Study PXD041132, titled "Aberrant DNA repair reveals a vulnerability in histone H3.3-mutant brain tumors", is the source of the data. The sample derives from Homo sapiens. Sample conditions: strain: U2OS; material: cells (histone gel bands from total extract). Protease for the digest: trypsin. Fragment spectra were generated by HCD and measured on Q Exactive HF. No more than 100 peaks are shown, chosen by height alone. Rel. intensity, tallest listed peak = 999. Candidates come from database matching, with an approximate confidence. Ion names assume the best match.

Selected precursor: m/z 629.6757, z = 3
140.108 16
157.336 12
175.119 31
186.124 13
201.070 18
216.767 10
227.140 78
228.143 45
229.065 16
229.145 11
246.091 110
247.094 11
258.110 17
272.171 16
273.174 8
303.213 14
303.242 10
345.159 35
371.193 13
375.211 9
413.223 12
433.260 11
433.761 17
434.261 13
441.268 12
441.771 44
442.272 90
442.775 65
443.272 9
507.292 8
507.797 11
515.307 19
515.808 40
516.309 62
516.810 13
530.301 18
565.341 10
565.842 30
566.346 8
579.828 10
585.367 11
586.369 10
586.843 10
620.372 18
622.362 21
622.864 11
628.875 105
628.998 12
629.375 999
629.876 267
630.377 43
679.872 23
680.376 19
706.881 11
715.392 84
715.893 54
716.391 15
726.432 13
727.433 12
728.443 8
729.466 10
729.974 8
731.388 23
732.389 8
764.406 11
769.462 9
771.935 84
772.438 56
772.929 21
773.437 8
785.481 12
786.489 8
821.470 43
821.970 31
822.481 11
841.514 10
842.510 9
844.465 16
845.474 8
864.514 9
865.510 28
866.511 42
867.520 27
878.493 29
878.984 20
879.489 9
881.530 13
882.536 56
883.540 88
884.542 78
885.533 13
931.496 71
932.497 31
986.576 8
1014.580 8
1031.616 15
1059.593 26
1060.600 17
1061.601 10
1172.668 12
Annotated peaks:
- 175.119: y(1)
- 229.065: b(2)-NH3
- 246.091: b(2)
- 247.094: b(2) isotope
- 258.110: internal ADA
- 303.213: y(2)
- 345.159: b(3)
- 371.193: internal LADA
- 530.301: y(9)(2+)
- 586.843: y(10)(2+)
- 622.362: y(11)(2+)
- 622.864: y(11)(2+) isotope
- 679.872: y(12)(2+)
- 680.376: y(12)(2+) isotope
- 706.881: y(13)-NH3(2+)
- 715.392: y(13)(2+)
- 715.893: y(13)(2+) isotope
- 716.391: y(13)(2+) 2nd isotope
- 731.388: y(6)
- 732.389: y(6) isotope
- 771.935: y(14)(2+)
- 772.438: y(14)(2+) isotope
- 821.470: y(15)(2+)
- 821.970: y(15)(2+) isotope
- 844.465: y(7)
- 845.474: y(7) isotope
- 878.493: y(16)(2+)
- 931.496: y(8)
- 932.497: y(8) isotope
- 1059.593: y(9)
- 1060.600: y(9) isotope
- 1061.601: y(9) 2nd isotope
- 1172.668: y(10)
Candidate sequences:
#1 MNVLADALKSINNAEKR, 0.99
PTMs: none | Mass error: +0.5 ppm | Explained intensity: 26% | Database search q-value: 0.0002 | Species: Homo sapiens | Observed mass: 1886.005 Da | Order not fixed by the main ion series: N12-E15